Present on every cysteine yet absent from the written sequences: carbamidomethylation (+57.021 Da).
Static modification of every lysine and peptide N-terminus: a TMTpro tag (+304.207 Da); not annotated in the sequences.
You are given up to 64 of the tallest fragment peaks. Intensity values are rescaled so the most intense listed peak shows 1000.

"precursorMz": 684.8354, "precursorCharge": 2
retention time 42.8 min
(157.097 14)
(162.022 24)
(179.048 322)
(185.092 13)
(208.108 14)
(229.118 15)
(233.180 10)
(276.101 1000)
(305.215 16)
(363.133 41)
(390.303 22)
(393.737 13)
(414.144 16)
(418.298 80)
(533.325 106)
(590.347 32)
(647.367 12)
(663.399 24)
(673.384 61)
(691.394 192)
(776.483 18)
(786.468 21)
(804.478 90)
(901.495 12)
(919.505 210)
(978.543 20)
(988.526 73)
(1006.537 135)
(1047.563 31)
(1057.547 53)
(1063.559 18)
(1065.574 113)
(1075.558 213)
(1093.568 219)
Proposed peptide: IDGTIDSSPC
Match confidence: 99%
Mods: only the fixed ones | Formula: C50[13C]7H94N12[15N]2O22S | Theoretical neutral mass: 1367.6563 Da | Precursor mass error: -0.1 ppm | Share of listed intensity explained: 94% | Bond coverage: 9 of 9 | Source protein: Ryanodine receptor 2 (Ryr2, E9Q401) | Species: Mus musculus | Termini: one end was not made by the enzyme
Fragment assignments: 179.048 y1, 276.101 y2, 363.133 y3, 418.298 b1, 533.325 b2, 590.347 b3, 691.394 b4, 804.478 b5, 919.505 b6, 1006.537 b7, 1093.568 b8, 673.384 b4-H2O, 786.468 b5-H2O, 901.495 b6-H2O, 988.526 b7-H2O, 1075.558 b8-H2O, 390.303 a1, 663.399 a4, 776.483 a5, 978.543 a7, 1065.574 a8, 157.097 int SP-CO, 185.092 int SP, 229.118 int ID, 305.215 cleaved tag

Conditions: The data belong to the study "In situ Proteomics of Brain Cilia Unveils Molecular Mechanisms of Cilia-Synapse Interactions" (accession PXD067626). The material is from Mus musculus. The sample: extract: streptavidin-enriched biotinylated proteins; fraction: fraction 1. The digest was prepared with trypsin. The method of fragmentation was HCD.